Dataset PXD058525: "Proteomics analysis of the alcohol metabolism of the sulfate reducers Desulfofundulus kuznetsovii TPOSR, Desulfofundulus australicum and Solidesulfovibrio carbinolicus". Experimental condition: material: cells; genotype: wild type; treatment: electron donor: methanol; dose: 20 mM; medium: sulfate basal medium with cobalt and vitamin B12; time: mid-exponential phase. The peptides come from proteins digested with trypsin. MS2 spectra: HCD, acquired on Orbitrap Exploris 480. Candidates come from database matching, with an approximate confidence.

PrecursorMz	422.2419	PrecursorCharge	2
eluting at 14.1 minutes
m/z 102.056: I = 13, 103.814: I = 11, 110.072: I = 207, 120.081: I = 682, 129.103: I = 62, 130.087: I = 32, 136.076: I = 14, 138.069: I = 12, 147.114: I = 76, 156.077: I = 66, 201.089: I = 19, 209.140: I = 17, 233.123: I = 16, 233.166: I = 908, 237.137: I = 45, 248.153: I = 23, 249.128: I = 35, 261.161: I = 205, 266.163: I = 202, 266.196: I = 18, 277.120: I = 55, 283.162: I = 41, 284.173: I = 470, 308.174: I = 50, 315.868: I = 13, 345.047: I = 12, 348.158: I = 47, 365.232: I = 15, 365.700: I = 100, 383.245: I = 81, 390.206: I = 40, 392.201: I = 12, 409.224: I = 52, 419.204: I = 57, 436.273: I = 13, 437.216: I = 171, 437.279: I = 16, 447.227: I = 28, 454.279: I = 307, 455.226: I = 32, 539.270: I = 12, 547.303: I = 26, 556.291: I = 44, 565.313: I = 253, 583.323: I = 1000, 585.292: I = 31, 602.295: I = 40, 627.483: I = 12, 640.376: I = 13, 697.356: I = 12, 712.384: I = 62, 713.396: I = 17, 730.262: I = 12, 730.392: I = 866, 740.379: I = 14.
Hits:
1. LFEAVHK: 0.99
Calculated mass: 842.4650 Da
Backbone bonds with an ion: 6 of 6
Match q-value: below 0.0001
Stretches of unproven order: none
What each peak is:
y5	583.32
a2	233.17
y6	730.39
imm F	120.08
y2	284.17
y4	454.28
y5-H2O	565.31
imm H	110.07
b2	261.16
y2-H2O	266.16
int(EAVH)	437.22
y6++	365.70
y3	383.25
y1	147.11
y6-H2O	712.38
y1-H2O	129.10
int(FE)	277.12
int(AVH)	308.17
int(FEA)	348.16
int(VH)	237.14
y5-H2O++	283.16
b3	390.21
y1-NH3	130.09
int(FEAV)	447.23
int(EA)	201.09
int(VH-CO)	209.14
y3-H2O	365.23
imm E	102.06